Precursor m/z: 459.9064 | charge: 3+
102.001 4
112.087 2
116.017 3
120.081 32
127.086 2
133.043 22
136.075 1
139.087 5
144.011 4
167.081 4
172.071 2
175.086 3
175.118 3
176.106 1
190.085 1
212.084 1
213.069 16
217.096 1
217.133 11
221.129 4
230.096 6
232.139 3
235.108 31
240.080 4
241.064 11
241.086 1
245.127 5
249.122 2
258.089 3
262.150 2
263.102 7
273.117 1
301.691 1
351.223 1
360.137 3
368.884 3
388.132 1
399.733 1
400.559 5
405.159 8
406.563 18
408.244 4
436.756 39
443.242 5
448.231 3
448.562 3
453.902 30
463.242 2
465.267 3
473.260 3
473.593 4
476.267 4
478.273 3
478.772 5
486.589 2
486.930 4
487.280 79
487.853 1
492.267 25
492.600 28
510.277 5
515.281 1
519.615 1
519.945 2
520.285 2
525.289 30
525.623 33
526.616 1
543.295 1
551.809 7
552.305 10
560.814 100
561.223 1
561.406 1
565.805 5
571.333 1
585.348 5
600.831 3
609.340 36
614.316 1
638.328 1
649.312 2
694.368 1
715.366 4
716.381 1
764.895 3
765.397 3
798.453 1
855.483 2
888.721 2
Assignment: C[Carbamidomethyl]PFTGNVSIR[Methyl]GR, probability 0.99
PTMs: carbamidomethylation on C1 and methylation on R10
Monoisotopic mass: 1376.6983 Da
Explained intensity: 60%
Bonds covered: 9 of 11
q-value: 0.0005
Protein match: Small ribosomal subunit protein uS17 (RPS11, P62280)
Protein positions: 60-71
Taxon: Homo sapiens
Fragment ions: 112.087 (imm. R-17), 120.081 (imm. F), 133.043 (a1), 172.071 (internal GN), 175.118 (y1), 217.133 (internal PF-28), 221.129 (internal FT-28), 230.096 (a2), 232.139 (y2), 240.080 (b2-18), 245.127 (internal PF), 249.122 (internal FT), 258.089 (b2), 273.117 (internal TGN), 301.691 (y5^2), 351.223 (y6^2), 399.733 (y7-17^2), 405.159 (b3), 406.563 (y11^3), 408.244 (y7^2), 436.756 (y8^2), 453.902 (p-18^3), 478.273 (y9-18^2), 478.772 (y9-17^2), 487.280 (y9^2), 551.809 (y10-18^2), 552.305 (y10-17^2), 560.814 (y10^2), 585.348 (y5-17), 600.831 (y11-17^2), 609.340 (y11^2), 798.453 (y7-17), 855.483 (y8-17)

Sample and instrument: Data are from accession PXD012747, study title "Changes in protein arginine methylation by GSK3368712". Species sampled: Homo sapiens. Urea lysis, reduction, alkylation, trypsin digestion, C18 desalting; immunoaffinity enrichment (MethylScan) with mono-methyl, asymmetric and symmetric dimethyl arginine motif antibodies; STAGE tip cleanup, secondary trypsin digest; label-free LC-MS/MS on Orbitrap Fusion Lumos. Proteins were proteolysed with trypsin. Fragmentation: HCD.